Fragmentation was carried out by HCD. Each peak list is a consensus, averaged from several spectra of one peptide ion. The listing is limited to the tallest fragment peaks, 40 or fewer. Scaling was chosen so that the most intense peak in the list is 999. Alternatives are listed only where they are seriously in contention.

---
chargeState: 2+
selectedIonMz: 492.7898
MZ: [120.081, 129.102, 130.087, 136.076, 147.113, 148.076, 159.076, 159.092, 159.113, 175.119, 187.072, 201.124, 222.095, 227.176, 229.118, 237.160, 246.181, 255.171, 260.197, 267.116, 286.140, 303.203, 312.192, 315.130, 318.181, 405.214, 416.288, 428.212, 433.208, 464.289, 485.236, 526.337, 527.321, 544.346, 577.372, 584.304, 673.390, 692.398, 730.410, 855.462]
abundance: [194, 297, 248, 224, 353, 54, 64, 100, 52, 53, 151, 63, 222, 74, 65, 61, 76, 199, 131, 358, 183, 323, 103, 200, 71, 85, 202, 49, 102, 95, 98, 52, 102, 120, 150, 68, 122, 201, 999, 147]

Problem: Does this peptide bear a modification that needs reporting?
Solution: Yes, specifically formylation on the N-terminus.

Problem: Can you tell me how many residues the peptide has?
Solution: 9 residues long.

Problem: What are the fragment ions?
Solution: [(147.11, "y1 +K"), (246.18, "y2 +V"), (303.20, "y3 +G"), (416.29, "y4 +L"), (544.35, "y5 +Q"), (673.39, "y6 +E"), (730.41, "y7 +G"), (255.17, "b2 +(fo)-II"), (312.19, "b3 +G"), (129.10, "y1-H2O"), (130.09, "y1-NH3"), (527.32, "y5-NH3"), (237.16, "b2-H2O"), (227.18, "a2"), (159.08, "internal GE-CO"), (187.07, "internal GE"), (315.13, "internal GEQ"), (428.21, "internal IGEQ")]

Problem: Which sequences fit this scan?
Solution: (fo)-IIGEQLGVK
Confidence: 99%

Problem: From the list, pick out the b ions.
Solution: b2 and b3.

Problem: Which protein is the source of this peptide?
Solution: Acyl carrier protein (acpP, P0A6A8), residues 11 to 19.